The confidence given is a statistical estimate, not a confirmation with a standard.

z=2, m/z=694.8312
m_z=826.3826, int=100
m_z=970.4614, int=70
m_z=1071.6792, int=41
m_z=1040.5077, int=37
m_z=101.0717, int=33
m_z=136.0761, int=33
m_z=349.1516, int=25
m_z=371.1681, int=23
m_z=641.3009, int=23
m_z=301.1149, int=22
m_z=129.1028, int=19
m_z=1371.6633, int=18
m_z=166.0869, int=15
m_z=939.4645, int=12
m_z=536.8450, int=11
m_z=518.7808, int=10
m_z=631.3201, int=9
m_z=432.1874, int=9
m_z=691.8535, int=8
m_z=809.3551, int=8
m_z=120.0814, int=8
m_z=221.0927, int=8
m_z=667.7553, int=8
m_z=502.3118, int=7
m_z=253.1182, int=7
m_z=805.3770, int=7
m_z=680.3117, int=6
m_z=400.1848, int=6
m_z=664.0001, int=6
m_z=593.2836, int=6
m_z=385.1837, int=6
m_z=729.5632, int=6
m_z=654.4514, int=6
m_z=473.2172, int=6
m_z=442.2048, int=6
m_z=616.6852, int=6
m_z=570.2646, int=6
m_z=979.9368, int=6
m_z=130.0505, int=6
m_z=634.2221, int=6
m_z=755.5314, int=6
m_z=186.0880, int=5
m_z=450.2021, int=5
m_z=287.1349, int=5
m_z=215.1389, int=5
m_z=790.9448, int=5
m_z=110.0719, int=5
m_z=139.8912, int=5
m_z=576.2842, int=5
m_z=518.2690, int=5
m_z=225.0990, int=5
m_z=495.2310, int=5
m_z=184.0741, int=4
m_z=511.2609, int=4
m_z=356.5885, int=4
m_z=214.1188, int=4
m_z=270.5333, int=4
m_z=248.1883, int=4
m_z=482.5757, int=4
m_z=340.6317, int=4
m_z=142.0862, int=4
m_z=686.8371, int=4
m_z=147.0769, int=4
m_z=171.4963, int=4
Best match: YGQTLGQAQAHSQ (99%)
Mods: none; Precursor mass error: -0.1 ppm; Backbone bonds with an ion: 10 of 12; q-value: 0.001; Species: Homo sapiens; Precursor neutral mass: 1387.648 Da; Order taken from the database: Y1-G2, H11-S12
Fragment assignments:
- 101.0717: imm. Q
- 110.0719: imm. H
- 130.0505: y1-NH3
- 136.0761: imm. Y
- 147.0769: y1
- 186.0880: GQ internal
- 215.1389: TL internal
- 221.0927: b2
- 225.0990: HS internal
- 287.1349: GQT internal
- 349.1516: b3
- 371.1681: y3
- 385.1837: y7(2+)
- 432.1874: b4-H2O
- 442.2048: y4
- 450.2021: b4
- 570.2646: y5
- 641.3009: y6
- 809.3551: y8-NH3
- 826.3826: y8
- 939.4645: y9
- 1040.5077: y10

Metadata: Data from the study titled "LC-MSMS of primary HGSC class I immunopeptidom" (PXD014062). In terms of species, the sample is from Homo sapiens. Sample conditions: material: ovarian tumor tissue; clinical group: high-grade serous ovarian carcinoma; extract: MHC class I immunoprecipitated peptides (W6/32). The peptides were measured without protease digestion. Mass spectrometer used: Q Exactive HF.